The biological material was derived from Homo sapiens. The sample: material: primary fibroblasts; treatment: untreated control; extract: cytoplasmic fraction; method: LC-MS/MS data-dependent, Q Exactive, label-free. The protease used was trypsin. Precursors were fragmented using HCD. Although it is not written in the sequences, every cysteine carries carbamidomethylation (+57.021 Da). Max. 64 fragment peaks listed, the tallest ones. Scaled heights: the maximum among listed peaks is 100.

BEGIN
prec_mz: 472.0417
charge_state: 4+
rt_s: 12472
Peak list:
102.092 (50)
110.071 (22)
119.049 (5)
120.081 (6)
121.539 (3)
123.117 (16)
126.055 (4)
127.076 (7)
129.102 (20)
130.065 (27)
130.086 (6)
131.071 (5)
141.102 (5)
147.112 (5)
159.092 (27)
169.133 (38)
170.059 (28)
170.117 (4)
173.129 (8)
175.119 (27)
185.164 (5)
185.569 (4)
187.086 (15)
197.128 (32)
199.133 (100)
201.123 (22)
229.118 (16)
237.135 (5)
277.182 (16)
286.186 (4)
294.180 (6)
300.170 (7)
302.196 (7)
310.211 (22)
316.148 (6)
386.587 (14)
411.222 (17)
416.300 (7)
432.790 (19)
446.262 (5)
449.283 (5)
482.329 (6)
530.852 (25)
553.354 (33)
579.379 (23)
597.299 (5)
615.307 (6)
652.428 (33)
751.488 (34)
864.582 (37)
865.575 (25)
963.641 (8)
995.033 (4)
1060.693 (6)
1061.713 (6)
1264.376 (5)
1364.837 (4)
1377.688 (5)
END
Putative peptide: LDLWSLPPVLVVHLKR
Estimated confidence: confident, 99%
Competing matches: none
Modifications: none; Formula: C91H149N23O20; Calculated monoisotopic mass: 1884.1349 Da; Precursor error: +1.5 ppm; Intensity explained: 55%; Backbone bonds with an ion: 11 of 15; Taxon: Homo sapiens
Annotation:
169.133	internal PV-CO
864.582	y7
751.488	y6
553.354	y4
652.428	y5
197.128	internal PV
159.092	W immonium
175.119	y1
530.852	y9++
579.379	y10++
310.211	internal PVL
201.123	a2
110.071	H immonium
432.790	y7++
277.182	y4++
229.118	b2
386.587	y10+++
963.641	y8
416.300	y3
300.170	internal LW
1060.693	y9
615.307	b5
294.180	internal PPV
482.329	y8++
449.283	internal LVVH
597.299	b5-H2O
237.135	internal VH
286.186	y2-NH3